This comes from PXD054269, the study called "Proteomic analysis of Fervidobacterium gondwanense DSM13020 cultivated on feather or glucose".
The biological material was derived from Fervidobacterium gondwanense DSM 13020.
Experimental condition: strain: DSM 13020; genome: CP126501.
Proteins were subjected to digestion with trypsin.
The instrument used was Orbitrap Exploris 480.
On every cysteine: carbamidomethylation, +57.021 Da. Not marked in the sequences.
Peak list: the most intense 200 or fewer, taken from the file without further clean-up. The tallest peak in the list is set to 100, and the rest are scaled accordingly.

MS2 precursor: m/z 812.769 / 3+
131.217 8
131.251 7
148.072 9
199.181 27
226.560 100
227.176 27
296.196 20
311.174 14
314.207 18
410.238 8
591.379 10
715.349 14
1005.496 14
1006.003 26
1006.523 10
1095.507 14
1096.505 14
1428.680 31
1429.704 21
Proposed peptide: LLSLPNVVATPHVGASTFEAQER
Chance of being right: 0.60
Other contenders: none of these, 0.40
Measured neutral mass: 2435.285 Da
Fragment ions: y(10) (1095.507), y(13) +PHV (1428.680), y(19)^2 (1005.496), b(2) +LL (227.176), b(3) +S (314.207), b(3)-H2O (296.196), a(2) (199.181), internal-PNV (311.174), internal-PNVV (410.238), y(19)^2 13C (1006.003), y(10) 13C (1096.505)